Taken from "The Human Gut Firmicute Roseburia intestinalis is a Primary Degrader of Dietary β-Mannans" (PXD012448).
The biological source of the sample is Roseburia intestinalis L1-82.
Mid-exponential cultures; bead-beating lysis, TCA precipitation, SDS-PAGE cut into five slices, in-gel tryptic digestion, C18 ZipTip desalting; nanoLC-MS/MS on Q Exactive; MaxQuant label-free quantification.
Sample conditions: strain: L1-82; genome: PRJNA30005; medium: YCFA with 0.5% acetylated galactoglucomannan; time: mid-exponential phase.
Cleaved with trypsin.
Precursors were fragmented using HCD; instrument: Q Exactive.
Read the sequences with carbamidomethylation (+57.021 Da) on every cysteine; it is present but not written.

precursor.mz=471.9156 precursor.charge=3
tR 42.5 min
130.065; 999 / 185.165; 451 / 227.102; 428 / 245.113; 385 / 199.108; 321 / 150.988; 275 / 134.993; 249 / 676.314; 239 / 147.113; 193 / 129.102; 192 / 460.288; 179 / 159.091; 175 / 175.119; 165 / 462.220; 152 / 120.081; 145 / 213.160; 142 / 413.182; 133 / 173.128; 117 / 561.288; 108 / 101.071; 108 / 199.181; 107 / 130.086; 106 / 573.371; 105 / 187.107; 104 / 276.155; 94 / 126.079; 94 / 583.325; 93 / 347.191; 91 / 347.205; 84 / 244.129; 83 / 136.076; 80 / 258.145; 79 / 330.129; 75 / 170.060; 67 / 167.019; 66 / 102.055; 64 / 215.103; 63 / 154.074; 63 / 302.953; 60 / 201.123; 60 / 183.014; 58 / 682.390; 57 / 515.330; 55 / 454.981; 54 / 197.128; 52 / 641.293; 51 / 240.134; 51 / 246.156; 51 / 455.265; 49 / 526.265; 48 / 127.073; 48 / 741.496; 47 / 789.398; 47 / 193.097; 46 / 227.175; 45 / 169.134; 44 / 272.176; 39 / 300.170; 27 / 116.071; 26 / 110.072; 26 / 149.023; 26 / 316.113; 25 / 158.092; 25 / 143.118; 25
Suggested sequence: LVPEWLDVDAEK (99%)
PTMs: none | Chemical formula: C65H100N14O21 | Mass error: +4.4 ppm | Explained intensity: 32% | Backbone bonds with an ion: 8 of 11 | Observed mass: 1412.725 Da | Order not shown by the fragments: L1-V2, P3-W5
Explained peaks: a2 at 185.165, y6 at 676.314, y1 at 147.113, y1-H2O at 129.102, immonium W at 159.091, y4 at 462.220, b2 at 213.160, int PEW at 413.182, y5 at 561.288, y1-NH3 at 130.086, y2 at 276.155, y3 at 347.191, y2-H2O at 258.145, int DVD at 330.129, immonium E at 102.055, int PEWLD at 641.293, int PEWL at 526.265, y7 at 789.398, int DAE at 316.113